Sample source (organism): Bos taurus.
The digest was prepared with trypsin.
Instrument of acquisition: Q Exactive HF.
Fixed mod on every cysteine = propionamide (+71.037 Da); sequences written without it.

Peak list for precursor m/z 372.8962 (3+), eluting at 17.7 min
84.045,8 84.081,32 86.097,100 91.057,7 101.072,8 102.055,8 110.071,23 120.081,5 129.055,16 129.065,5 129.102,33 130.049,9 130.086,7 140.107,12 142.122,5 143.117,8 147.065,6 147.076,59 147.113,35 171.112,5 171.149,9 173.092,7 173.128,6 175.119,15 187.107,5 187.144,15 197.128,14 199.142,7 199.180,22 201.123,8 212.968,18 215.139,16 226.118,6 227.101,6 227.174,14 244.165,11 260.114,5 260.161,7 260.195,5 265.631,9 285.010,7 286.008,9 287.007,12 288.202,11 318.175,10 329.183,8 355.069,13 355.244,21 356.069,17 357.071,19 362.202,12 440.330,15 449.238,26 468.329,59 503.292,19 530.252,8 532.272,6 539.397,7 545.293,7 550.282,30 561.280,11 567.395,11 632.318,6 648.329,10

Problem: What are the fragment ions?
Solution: 147.113 y1 | 362.202 y4 | 449.238 y5 | 550.282 y6 | 355.244 b3 | 468.329 b4 | 567.395 b5 | 129.102 y1-H2O | 130.086 y1-NH3 | 173.092 y4-NH3++ | 532.272 y6-H2O | 632.318 y7-NH3 | 120.081 b2-NH3++ | 440.330 a4 | 84.081 immonium K-NH3 | 86.097 immonium L/I

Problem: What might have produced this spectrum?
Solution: {"RVVLVTSGGTK": 0.99}

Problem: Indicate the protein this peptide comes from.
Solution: Phosphopantothenate--cysteine ligase (PPCS, A0A3S5ZP75), residues 36 to 46.

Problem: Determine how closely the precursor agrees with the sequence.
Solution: m/z calculated: 372.8960. Resulting error: +0.5 ppm.

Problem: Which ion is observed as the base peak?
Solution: m/z 86.097 is labelled immonium L/I, which refers to the immonium ion of leucine or isoleucine.

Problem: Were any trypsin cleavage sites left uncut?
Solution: The count is 1, after R1.